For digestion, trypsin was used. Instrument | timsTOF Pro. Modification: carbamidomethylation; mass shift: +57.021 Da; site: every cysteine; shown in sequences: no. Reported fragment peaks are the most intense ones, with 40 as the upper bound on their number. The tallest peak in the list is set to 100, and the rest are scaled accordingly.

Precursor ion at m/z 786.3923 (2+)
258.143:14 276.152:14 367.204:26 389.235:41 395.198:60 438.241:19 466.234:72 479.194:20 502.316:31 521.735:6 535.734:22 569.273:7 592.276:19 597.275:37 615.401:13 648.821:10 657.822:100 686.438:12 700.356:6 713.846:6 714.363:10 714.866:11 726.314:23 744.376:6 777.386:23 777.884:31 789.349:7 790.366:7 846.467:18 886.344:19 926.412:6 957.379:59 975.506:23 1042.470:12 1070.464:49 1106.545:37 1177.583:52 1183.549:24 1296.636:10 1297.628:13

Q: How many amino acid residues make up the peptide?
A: It contains 14 residues.

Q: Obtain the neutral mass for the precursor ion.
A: 1570.770 Da = 2 × (m/z − 1.00728).

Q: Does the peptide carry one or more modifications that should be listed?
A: No, none to report.

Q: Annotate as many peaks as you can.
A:
  276.152 y2+
  389.235 y3+
  502.316 y4+
  615.401 y5+
  686.438 y6+
  846.467 y7+
  975.506 y8+
  1106.545 y9+
  1177.583 y10+
  657.822 y11++
  714.363 y12++
  258.143 b3+
  395.198 b4+
  466.234 b5+
  597.275 b6+
  726.314 b7+
  886.344 b8+
  957.379 b9+
  479.194 b9++
  1070.464 b10+
  535.734 b10++
  1183.549 b11+
  592.276 b11++
  1296.636 b12+
  648.821 b12++
  367.204 a4+
  438.241 a5+
  1042.470 a10+
  777.386 parent-H2O++
  777.884 parent-NH3++
  714.866 y12++ isotope
  1297.628 b12+ isotope

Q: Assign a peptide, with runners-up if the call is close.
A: SGLHAMECALLLEK
Conf.: firm, 99%
Competing matches: nothing close

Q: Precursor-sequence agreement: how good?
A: Compared with the calculated m/z (786.3996), the error amounts to -9.3 ppm.

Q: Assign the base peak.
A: m/z 657.822 corresponds to y11++, i.e. the last 11 residues (HAMECALLLEK), charge 2+.